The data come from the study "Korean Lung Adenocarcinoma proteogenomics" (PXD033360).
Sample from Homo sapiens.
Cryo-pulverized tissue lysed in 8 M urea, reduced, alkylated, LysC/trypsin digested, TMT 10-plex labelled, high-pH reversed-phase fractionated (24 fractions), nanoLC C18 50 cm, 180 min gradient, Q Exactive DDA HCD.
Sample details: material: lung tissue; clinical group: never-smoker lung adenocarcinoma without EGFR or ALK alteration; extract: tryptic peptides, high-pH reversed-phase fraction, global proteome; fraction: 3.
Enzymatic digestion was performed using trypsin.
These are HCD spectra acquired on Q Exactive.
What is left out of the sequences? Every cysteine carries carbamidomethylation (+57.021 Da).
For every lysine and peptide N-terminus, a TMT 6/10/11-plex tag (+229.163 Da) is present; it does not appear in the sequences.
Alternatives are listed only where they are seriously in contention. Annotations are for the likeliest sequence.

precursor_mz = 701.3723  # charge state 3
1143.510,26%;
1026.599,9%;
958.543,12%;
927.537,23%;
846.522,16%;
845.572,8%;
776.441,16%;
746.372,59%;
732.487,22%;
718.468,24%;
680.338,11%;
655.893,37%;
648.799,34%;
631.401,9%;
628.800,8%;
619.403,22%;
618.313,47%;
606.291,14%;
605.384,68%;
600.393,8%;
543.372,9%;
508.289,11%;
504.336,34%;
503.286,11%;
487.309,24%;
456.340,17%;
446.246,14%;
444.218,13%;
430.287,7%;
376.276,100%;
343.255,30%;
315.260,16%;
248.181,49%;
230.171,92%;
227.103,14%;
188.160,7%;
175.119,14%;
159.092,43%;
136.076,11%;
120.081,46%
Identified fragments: 159.092 imm. W; 230.171 whole tag; 315.260 a1; 343.255 b1; 376.276 y1; 487.309 y2-NH3; 503.286 b2; 504.336 y2; 605.384 y3; 618.313 b3; 718.468 y4; 746.372 b4; 846.522 y6; 1143.510 b7
Possible peptides:
#1 ICDQWD[Dehydrated]NLGALTQK: 0.85
Mods: dehydration on D6 | Precursor mass error: -3.9 ppm | Bond coverage: 10 of 13 | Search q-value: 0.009 | Observed mass: 2101.095 Da | Order taken from the database: W5-N7, G9-A10